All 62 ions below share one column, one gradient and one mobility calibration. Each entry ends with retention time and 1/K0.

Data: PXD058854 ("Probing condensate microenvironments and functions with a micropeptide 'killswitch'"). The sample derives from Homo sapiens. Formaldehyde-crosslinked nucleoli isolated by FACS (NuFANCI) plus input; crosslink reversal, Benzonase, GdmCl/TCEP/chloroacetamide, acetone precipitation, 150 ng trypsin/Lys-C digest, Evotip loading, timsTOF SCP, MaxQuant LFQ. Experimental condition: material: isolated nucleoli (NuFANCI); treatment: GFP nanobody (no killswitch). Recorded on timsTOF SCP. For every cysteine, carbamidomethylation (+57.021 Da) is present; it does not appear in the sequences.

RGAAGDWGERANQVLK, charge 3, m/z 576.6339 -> 1/K0 0.860, RT 24.2 min
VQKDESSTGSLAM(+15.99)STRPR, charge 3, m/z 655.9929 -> 1/K0 0.927, RT 15.8 min
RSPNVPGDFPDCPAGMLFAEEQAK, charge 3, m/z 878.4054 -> 1/K0 0.973, RT 45.0 min
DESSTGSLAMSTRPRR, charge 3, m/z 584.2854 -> 1/K0 0.845, RT 15.8 min
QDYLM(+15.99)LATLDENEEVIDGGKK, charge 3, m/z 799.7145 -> 1/K0 0.995, RT 42.3 min
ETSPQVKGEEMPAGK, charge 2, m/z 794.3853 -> 1/K0 1.025, RT 15.2 min
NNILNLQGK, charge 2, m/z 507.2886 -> 1/K0 0.849, RT 14.7 min
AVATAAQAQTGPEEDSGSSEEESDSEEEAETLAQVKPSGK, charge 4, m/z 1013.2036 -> 1/K0 1.073, RT 31.2 min
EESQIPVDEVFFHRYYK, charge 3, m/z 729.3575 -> 1/K0 0.871, RT 41.1 min
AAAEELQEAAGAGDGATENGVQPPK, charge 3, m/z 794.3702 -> 1/K0 1.064, RT 28.2 min
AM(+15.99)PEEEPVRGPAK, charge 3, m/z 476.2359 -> 1/K0 0.769, RT 13.0 min
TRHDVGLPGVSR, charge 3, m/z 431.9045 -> 1/K0 0.764, RT 18.4 min
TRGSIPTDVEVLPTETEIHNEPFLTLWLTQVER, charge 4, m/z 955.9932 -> 1/K0 1.139, RT 60.7 min
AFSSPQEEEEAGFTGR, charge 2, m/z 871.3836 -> 1/K0 1.047, RT 26.6 min
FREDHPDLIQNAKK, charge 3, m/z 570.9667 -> 1/K0 0.862, RT 16.9 min
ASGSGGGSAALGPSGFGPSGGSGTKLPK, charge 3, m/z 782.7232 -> 1/K0 0.920, RT 28.6 min
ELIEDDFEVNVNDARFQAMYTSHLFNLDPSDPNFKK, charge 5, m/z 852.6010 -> 1/K0 1.015, RT 55.0 min
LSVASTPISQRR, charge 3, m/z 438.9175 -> 1/K0 0.754, RT 20.9 min
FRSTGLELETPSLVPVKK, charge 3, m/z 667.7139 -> 1/K0 0.954, RT 38.5 min
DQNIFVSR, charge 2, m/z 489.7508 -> 1/K0 0.813, RT 24.8 min
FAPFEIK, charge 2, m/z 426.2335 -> 1/K0 0.782, RT 37.1 min
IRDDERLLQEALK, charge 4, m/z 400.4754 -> 1/K0 0.737, RT 31.8 min
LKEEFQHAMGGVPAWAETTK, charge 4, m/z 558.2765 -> 1/K0 0.899, RT 34.8 min
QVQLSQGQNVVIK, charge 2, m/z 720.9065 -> 1/K0 0.997, RT 27.3 min
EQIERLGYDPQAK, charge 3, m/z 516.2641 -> 1/K0 0.796, RT 22.0 min
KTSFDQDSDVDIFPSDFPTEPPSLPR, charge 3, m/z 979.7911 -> 1/K0 1.004, RT 49.8 min
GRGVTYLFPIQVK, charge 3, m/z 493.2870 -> 1/K0 0.778, RT 43.0 min
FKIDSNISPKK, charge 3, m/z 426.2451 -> 1/K0 0.732, RT 20.0 min
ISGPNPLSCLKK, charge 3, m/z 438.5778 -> 1/K0 0.763, RT 29.6 min
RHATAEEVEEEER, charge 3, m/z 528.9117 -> 1/K0 0.773, RT 11.5 min
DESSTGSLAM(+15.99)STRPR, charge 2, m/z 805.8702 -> 1/K0 1.040, RT 14.4 min
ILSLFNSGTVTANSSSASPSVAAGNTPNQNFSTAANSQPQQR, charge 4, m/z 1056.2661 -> 1/K0 1.198, RT 43.8 min
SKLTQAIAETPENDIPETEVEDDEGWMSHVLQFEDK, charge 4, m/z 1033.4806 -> 1/K0 0.994, RT 53.3 min
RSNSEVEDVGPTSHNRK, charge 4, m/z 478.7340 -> 1/K0 0.744, RT 11.2 min
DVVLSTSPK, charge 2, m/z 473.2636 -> 1/K0 0.816, RT 20.2 min
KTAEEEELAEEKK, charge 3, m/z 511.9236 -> 1/K0 0.785, RT 12.0 min
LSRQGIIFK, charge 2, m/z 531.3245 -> 1/K0 0.861, RT 24.5 min
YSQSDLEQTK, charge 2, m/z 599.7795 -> 1/K0 0.881, RT 14.6 min
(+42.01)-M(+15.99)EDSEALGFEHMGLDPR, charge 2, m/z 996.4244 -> 1/K0 1.200, RT 42.5 min
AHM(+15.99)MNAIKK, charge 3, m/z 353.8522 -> 1/K0 0.642, RT 10.7 min
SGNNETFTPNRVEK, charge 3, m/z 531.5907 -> 1/K0 0.813, RT 16.2 min
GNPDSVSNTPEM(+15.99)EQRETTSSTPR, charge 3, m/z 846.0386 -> 1/K0 0.916, RT 15.0 min
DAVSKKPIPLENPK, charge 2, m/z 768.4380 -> 1/K0 1.043, RT 19.1 min
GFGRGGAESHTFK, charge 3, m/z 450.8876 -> 1/K0 0.762, RT 13.1 min
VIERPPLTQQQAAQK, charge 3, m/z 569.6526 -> 1/K0 0.807, RT 19.0 min
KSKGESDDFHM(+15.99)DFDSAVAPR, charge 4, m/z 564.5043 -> 1/K0 0.795, RT 30.4 min
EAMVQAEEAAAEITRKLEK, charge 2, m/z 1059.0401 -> 1/K0 1.265, RT 44.2 min
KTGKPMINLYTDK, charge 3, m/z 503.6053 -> 1/K0 0.827, RT 22.2 min
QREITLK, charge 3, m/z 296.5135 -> 1/K0 0.649, RT 14.0 min
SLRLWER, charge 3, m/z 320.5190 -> 1/K0 0.662, RT 27.1 min
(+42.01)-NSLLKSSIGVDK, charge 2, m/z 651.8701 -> 1/K0 0.985, RT 24.2 min
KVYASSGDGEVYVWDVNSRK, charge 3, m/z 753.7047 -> 1/K0 0.999, RT 29.7 min
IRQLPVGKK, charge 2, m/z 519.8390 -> 1/K0 0.844, RT 12.8 min
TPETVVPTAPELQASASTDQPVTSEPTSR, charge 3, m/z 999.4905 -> 1/K0 1.055, RT 37.2 min
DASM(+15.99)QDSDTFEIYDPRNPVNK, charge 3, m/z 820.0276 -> 1/K0 0.992, RT 34.2 min
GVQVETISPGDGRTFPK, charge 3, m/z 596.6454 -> 1/K0 0.860, RT 29.4 min
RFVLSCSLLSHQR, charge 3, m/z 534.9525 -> 1/K0 0.822, RT 32.3 min
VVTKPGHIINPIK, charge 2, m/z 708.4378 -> 1/K0 0.975, RT 22.1 min
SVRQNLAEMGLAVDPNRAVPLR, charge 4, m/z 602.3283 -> 1/K0 0.915, RT 40.4 min
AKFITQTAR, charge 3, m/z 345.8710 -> 1/K0 0.673, RT 15.7 min
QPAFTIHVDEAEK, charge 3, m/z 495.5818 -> 1/K0 0.786, RT 29.0 min
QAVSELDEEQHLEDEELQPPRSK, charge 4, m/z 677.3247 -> 1/K0 0.906, RT 30.0 min